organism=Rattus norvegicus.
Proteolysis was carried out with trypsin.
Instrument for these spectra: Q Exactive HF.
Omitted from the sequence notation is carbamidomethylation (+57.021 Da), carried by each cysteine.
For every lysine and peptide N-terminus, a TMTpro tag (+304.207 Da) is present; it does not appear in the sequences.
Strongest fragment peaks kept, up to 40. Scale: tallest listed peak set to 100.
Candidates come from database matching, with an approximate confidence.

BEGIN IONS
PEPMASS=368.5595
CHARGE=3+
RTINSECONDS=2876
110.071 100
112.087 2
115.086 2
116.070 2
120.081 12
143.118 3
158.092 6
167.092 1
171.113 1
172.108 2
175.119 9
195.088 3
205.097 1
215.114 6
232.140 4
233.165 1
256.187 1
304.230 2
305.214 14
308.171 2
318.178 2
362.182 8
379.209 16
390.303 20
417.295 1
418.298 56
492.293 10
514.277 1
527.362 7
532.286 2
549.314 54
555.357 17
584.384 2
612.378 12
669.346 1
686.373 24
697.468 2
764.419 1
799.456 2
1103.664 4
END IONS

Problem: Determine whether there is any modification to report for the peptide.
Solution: No reportable modification.

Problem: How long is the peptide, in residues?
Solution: 7 residues in total.

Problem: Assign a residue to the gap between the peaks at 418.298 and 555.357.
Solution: They sit 137.059 apart, and that matches histidine (H) (residue mass 137.059).

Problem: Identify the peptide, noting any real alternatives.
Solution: LHGLFGR
How sure: very strong

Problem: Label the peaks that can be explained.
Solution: imm(H) at 110.071, imm(R-NH3) at 112.087, imm(F) at 120.081, internal GL-CO at 143.118, y1-NH3 at 158.092, internal HG-CO at 167.092, internal GL at 171.113, y1 at 175.119, internal HG at 195.088, internal FG at 205.097, y2-NH3 at 215.114, y2 at 232.140, intact tag at 305.214, internal HGL at 308.171, internal GLF at 318.178, y3-NH3 at 362.182, y3 at 379.209, a1 at 390.303, b1 at 418.298, y4 at 492.293, a2 at 527.362, y5-NH3 at 532.286, y5 at 549.314, b2 at 555.357, a3 at 584.384, b3 at 612.378, y6-NH3 at 669.346, y6 at 686.373, p at 1103.664

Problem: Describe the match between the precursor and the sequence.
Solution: The calculated m/z equals 368.5597; accordingly, the error equals -0.5 ppm.

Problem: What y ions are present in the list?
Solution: y1, y2, y3, y4, y5 and y6.

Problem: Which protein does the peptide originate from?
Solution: Cytochrome c, somatic (Cycs, P62898), residues 33 to 39; it is shared, with other genes numbering 3.